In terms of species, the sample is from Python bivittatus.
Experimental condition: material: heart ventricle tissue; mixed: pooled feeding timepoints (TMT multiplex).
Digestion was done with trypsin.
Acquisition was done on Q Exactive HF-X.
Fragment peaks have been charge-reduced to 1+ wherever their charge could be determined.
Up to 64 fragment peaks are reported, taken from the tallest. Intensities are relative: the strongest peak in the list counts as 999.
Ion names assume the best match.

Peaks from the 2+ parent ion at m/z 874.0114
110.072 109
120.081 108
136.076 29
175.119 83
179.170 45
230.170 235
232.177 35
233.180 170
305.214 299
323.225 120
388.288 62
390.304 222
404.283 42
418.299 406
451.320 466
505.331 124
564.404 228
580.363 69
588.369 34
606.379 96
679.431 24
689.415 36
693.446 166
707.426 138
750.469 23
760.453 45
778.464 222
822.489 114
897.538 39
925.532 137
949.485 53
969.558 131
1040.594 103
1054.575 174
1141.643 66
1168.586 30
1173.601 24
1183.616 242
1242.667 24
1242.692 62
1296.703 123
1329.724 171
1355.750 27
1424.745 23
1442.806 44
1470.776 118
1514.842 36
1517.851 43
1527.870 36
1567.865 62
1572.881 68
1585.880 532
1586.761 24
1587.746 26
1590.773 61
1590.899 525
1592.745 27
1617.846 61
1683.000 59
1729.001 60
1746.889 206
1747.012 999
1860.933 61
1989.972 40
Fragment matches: 451.320 (y1) | 564.404 (y2) | 693.446 (y3) | 822.489 (y4) | 969.558 (y5) | 1040.594 (y6) | 1141.643 (y7) | 1242.692 (y8) | 1329.724 (y9) | 418.299 (b1) | 505.331 (b2) | 606.379 (b3) | 707.426 (b4) | 778.464 (b5) | 925.532 (b6) | 1054.575 (b7) | 1183.616 (b8) | 1296.703 (b9) | 588.369 (b3-H2O) | 689.415 (b4-H2O) | 760.453 (b5-H2O) | 390.304 (a1) | 679.431 (a4) | 750.469 (a5) | 897.538 (a6) | 1747.012 (parent) | 120.081 (imm F) | 305.214 (tag ion)
Interpretation: [TMTpro]-ISTTAFEELK[TMTpro] (99%)
Theoretical neutral mass: 1746.0060 Da
Bond coverage: 9 of 9
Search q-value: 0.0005
Protein: Collagen alpha-6(VI) chain (LOC103065903, A0A9F5IJ11)
Measured neutral mass: 1746.008 Da
Residues whose order the peaks leave open: none